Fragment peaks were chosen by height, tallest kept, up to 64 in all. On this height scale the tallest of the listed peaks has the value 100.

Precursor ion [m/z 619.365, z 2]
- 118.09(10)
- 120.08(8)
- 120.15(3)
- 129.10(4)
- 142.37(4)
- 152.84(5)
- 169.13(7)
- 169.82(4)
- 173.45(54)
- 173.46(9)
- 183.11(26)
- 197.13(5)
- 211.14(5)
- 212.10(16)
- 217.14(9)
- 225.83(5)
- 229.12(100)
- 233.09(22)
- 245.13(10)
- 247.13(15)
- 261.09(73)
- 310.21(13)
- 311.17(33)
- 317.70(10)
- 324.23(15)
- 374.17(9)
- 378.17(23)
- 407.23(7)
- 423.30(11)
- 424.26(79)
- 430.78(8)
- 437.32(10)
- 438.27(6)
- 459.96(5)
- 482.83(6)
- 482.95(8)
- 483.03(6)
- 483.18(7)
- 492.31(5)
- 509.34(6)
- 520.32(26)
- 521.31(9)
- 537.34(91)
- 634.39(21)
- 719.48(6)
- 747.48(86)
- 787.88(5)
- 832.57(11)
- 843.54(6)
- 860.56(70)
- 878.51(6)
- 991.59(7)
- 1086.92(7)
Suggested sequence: NPVILPIIMEV, near certain
Elemental formula: C58H100N12O15S; Intensity explained: 77%; Bond coverage: 9 of 10; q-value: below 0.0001; Measured neutral mass: 1236.715 Da; Order not fixed by the main ion series: N1-P2
Identified fragments: 118.09 (y1) | 169.13 (PV-CO internal) | 197.13 (PV internal) | 211.14 (LP internal) | 212.10 (b2) | 217.14 (IM-CO internal) | 229.12 (y2-H2O) | 233.09 (ME-CO internal) | 245.13 (IM internal) | 247.13 (y2) | 261.09 (ME internal) | 310.21 (PVI internal) | 311.17 (b3) | 324.23 (ILP internal) | 374.17 (IME internal) | 378.17 (y3) | 407.23 (b4-NH3) | 423.30 (PVIL internal) | 424.26 (b4) | 520.32 (b5-NH3) | 537.34 (b5) | 634.39 (b6) | 719.48 (a7) | 747.48 (b7) | 832.57 (a8) | 843.54 (b8-NH3) | 860.56 (b8)

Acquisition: Conditions of this sample: material: cell lysate; treatment: vehicle (DMSO); time: 4 h. Protease used: trypsin. The instrument used was Orbitrap Fusion.